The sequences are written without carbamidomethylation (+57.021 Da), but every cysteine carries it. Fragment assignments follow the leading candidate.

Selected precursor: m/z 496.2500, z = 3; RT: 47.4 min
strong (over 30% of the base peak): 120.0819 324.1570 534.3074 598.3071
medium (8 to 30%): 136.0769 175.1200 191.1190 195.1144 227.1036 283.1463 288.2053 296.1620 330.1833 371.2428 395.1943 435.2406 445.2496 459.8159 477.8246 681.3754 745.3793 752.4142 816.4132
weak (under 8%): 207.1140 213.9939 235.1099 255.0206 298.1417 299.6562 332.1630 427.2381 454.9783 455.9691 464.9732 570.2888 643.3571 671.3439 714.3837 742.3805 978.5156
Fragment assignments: 120.0819 is immonium F; 534.3074 is y4-CH4SO; 598.3071 is y4; 324.1570 is internal PPE; 681.3754 is y5-CH4SO; 435.2406 is y3; 136.0769 is immonium Y; 371.2428 is y3-CH4SO; 175.1200 is y1; 745.3793 is y5; 195.1144 is internal PP; 752.4142 is y6-CH4SO; 330.1833 is b3-H2O; 288.2053 is y2; 445.2496 is b4; 227.1036 is internal PE; 816.4132 is y6; 395.1943 is internal PPEA; 570.2888 is y9(2+); 671.3439 is b6; 207.1140 is a2; 235.1099 is b2; 427.2381 is b4-H2O; 714.3837 is a7; 978.5156 is y8-CH4SO; 299.6562 is y4(2+); 742.3805 is b7; 298.1417 is internal PEA
Call: FSLPPEAFYM[Oxidation]IR
Probability correct: 0.90
Other contenders: none
Chemical formula: C71H103N15O18S
Precursor mass error: -3.0 ppm
Share of listed intensity explained: 85%
Protein match: Inositol oxygenase (MIOX, Q9UGB7)
Protein positions: 207-218
Observed mass: 1485.728 Da
Residues whose order the peaks leave open: F1-S2, P5-E6

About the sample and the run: Sampled organism(s): Homo sapiens. Peptides were produced with trypsin as the protease. Method used for fragmentation: HCD.